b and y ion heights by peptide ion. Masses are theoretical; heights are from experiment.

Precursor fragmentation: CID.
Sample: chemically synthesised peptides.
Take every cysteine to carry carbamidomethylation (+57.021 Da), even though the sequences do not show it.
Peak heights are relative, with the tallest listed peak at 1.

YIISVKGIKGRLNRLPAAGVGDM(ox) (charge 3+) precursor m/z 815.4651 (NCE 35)
* 277.155: 0.13 "b(2)"
* 338.102: 0.02 "y(3)"
* 390.239: 0.03 "b(3)"
* 477.271: 0.03 "b(4)"
* 530.332: 0.02 "b(10)++"
* 558.777: 0.10 "y(11)++"
* 565.229: 0.03 "y(6)"
* 576.339: 0.03 "b(5)"
* 608.382: 0.03 "b(11)++"
* 664.924: 0.08 "b(12)++"
* 693.370: 0.05 "y(13)++"
* 704.434: 0.15 "b(6)"
* 721.946: 0.21 "b(13)++"
* 733.319: 0.13 "y(8)"
* 761.456: 1.00 "b(7)"
* 785.928: 0.08 "y(15)++"
* 799.996: 0.08 "b(14)++"
* 842.470: 0.11 "y(16)++"
* 846.403: 0.03 "y(9)"
* 856.538: 0.15 "b(15)++"
* 870.981: 0.92 "y(17)++"
* 874.540: 0.05 "b(8)"
* 905.065: 0.03 "b(16)++"
* 935.028: 0.74 "y(18)++"
* 940.583: 0.10 "b(17)++"
* 976.102: 0.16 "b(18)++"
* 984.562: 0.26 "y(19)++"
* 1002.504: 0.56 "y(10)"
* 1004.613: 0.15 "b(19)++"
* 1028.078: 0.76 "y(20)++"
* 1054.147: 0.29 "b(20)++"
* 1059.656: 0.08 "b(10)"
* 1082.657: 0.15 "b(21)++"
* 1084.620: 0.85 "y(21)++"
* 1140.171: 0.32 "b(22)++"
* 1141.162: 0.23 "y(22)++"

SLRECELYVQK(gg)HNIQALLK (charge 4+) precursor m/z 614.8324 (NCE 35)
* 201.123: 0.04 "b(2)"
* 243.637: 0.02 "b(4)++"
* 260.197: 0.03 "y(2)"
* 312.859: 0.01 "y(8)+++"
* 323.652: 0.03 "b(5)++"
* 343.234: 0.02 "y(6)++"
* 357.224: 0.09 "b(3)"
* 373.281: 0.03 "y(3)"
* 388.174: 0.10 "b(6)++"
* 400.255: 0.02 "y(7)++"
* 436.258: 0.12 "y(10)+++"
* 444.318: 0.34 "y(4)"
* 468.785: 0.04 "y(8)++"
* 469.281: 0.27 "y(11)+++"
* 486.267: 0.09 "b(4)"
* 507.589: 0.03 "b(11)+++"
* 523.635: 0.34 "y(12)+++"
* 526.247: 0.21 "b(8)++"
* 553.275: 0.05 "b(12)+++"
* 561.330: 0.29 "y(13)+++"
* 572.377: 0.18 "y(5)"
* 575.782: 0.11 "b(9)++"
* 589.854: 0.18 "y(9)++"
* 591.290: 0.07 "b(13)+++"
* 604.344: 0.06 "y(14)+++"
* 628.984: 0.04 "b(14)+++"
* 639.811: 0.02 "b(10)++"
* 646.298: 0.12 "b(5)"
* 653.883: 0.15 "y(10)++"
* 657.688: 0.03 "y(15)+++"
* 671.671: 0.03 "b(15)+++"
* 685.461: 0.08 "y(6)"
* 695.350: 0.11 "b(16)+++"
* 700.702: 0.02 "y(16)+++"
* 703.417: 0.77 "y(11)++"
* 733.044: 0.07 "b(17)+++"
* 752.735: 0.20 "y(17)+++"
* 760.880: 0.03 "b(11)++"
* 770.739: 0.05 "b(18)+++"
* 775.340: 0.46 "b(6)"
* 784.949: 1.00 "y(12)++"
* 790.430: 0.02 "y(18)+++"
* 799.504: 0.09 "y(7)"
* 829.409: 0.10 "b(12)++"
* 841.491: 0.38 "y(13)++"
* 886.431: 0.03 "b(13)++"
* 888.424: 0.31 "b(7)"
* 906.012: 0.06 "y(14)++"
* 936.562: 0.04 "y(8)"
* 942.973: 0.02 "b(14)++"
* 986.028: 0.01 "y(15)++"
* 1051.488: 0.10 "b(8)"
* 1099.063: 0.01 "b(17)++"
* 1150.556: 0.02 "b(9)"
* 1178.700: 0.01 "y(9)"

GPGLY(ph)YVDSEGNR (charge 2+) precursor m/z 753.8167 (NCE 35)
* 289.162: 0.03 "y(2)"
* 325.187: 0.11 "b(4)"
* 339.146: 0.01 "y(6)++"
* 346.183: 0.26 "y(3)"
* 388.680: 0.02 "y(7)++"
* 470.212: 0.03 "y(8)++"
* 475.226: 0.16 "y(4)"
* 562.258: 0.78 "y(5)"
* 568.217: 0.48 "b(5)"
* 591.727: 0.04 "y(9)++"
* 648.269: 0.25 "y(10)++"
* 676.780: 0.19 "y(11)++"
* 677.285: 0.98 "y(6)"
* 725.306: 0.58 "y(12)++"
* 731.280: 0.61 "b(6)"
* 776.353: 0.45 "y(7)"
* 830.348: 0.49 "b(7)"
* 939.417: 1.00 "y(8)"
* 945.375: 0.48 "b(8)"
* 1032.407: 0.06 "b(9)"
* 1161.450: 0.15 "b(10)"
* 1182.446: 1.00 "y(9)"
* 1218.471: 0.04 "b(11)"
* 1295.530: 0.11 "y(10)"
* 1332.514: 0.05 "b(12)"
* 1352.552: 0.19 "y(11)"